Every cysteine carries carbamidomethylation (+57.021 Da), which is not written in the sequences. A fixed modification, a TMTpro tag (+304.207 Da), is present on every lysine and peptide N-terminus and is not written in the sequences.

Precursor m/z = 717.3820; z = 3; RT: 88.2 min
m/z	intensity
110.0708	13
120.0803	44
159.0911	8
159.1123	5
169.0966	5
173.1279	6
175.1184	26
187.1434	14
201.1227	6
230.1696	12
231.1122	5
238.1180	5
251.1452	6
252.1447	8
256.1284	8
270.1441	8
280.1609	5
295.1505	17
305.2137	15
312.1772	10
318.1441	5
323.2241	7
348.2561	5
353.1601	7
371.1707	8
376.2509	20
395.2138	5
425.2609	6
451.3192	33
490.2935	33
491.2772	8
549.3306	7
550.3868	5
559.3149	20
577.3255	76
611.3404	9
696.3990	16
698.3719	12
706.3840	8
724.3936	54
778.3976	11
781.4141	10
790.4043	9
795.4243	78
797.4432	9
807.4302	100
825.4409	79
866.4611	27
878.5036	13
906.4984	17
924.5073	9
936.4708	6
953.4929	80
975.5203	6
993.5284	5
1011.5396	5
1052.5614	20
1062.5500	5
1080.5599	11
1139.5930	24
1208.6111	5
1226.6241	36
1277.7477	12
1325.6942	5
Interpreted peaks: 807.43 [b5-H2O]; 953.49 [y8]; 825.44 [b5]; 795.42 [y6]; 577.33 [b3]; 724.39 [b4]; 120.08 [imm(F)]; 1226.62 [y11]; 490.29 [b2]; 866.46 [y7]; 175.12 [y1]; 1139.59 [y10]; 559.31 [b3-H2O]; 376.25 [b1]; 1052.56 [y9]; 906.50 [b6-H2O]; 295.15 [y2-NH3]; 696.40 [a4]; 305.21 [cleaved tag]; 110.07 [imm(H)]; 698.37 [y5]; 778.40 [y6-NH3]; 1080.56 [b8-H2O]; 312.18 [y2]; 611.34 [y4]; 797.44 [a5]; 924.51 [b6]; 371.17 [internal PSW]; 256.13 [internal SAP]; 706.38 [b4-H2O]; 159.09 [imm(W)]; 353.16 [internal PSW-H2O]; 549.33 [a3]; 425.26 [y3]; 936.47 [y8-NH3]; 173.13 [internal TV-CO]; 201.12 [internal TV]; 238.12 [internal SAP-H2O]; 993.53 [b7-H2O]; 348.26 [a1]; 1208.61 [y11-H2O]; 1325.69 [y12]; 169.10 [internal AP]; 1011.54 [b7]
Candidate: ANSFTVSSVSAPSWLHR, probability 99%
Modifications: only the fixed ones
Molecular formula: C90[13C]7H149N25[15N]2O28
Calculated monoisotopic mass: 2149.1241 Da
Share of listed intensity explained: 84%
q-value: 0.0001
From protein: Vigilin (Hdlbp, Q8VDJ3)
Location: 361-377
Taxon: Mus musculus
Precursor neutral mass: 2149.124 Da

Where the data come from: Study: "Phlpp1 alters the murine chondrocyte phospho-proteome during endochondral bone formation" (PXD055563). The biological source of the sample is Mus musculus. Proteolysis: trypsin. These spectra were measured on Orbitrap Fusion Lumos.